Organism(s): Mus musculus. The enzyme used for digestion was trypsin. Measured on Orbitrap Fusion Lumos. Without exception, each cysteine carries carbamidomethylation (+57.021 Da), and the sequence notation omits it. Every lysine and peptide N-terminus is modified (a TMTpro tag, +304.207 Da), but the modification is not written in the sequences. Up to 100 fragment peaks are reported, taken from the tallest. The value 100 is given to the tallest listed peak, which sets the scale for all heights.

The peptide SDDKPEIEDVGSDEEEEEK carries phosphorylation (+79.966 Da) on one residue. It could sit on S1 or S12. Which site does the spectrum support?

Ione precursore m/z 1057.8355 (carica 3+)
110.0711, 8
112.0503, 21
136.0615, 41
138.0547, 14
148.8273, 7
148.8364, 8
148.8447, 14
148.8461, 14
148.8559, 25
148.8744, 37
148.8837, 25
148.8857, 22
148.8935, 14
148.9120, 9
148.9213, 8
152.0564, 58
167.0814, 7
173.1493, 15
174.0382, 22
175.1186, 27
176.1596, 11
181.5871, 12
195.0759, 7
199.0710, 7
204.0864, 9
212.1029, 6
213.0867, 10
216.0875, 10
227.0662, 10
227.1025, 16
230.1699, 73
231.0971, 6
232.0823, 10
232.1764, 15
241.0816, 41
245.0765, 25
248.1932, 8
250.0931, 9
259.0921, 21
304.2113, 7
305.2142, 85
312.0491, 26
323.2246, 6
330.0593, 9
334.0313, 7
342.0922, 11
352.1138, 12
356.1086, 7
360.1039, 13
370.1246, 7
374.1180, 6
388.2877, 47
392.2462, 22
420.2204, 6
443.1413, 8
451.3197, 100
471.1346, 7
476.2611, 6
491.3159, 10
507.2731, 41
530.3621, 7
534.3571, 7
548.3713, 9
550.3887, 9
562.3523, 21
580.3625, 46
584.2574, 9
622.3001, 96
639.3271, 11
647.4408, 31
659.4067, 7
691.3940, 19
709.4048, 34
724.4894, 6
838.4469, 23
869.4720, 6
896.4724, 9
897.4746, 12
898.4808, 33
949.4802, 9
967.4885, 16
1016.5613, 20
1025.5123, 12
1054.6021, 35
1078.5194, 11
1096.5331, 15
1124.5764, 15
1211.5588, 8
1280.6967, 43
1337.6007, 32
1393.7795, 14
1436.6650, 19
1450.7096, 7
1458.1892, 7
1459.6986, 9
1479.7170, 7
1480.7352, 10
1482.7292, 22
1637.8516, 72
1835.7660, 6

The modification resides on S12; written in full, SDDKPEIEDVGS[+79.9663]DEEEEEK. A fit to b3 at 622.3001, b6 at 1280.6967 and b9 at 1637.8516 is obtained with S12 and not with S1.

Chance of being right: 99%
Peak identities: 305.2142 is intact tag | 356.1086 is int. DEE-H2O | 374.1180 is int. DEE | 392.2462 is b1 | 451.3197 is y1 | 507.2731 is b2 | 562.3523 is y2-H2O | 580.3625 is y2 | 584.2574 is int. PEIED | 622.3001 is b3 | 659.4067 is int. KPE | 691.3940 is y3-H2O | 709.4048 is y3 | 838.4469 is y4 | 897.4746 is b11 2+ | 949.4802 is y5-H2O | 967.4885 is y5 | 1054.6021 is b4 | 1078.5194 is y6-H2O | 1096.5331 is y6 | 1211.5588 is y7 | 1280.6967 is b6 | 1337.6007 is y9-H3PO4 | 1393.7795 is b7 | 1436.6650 is y10-H3PO4 | 1637.8516 is b9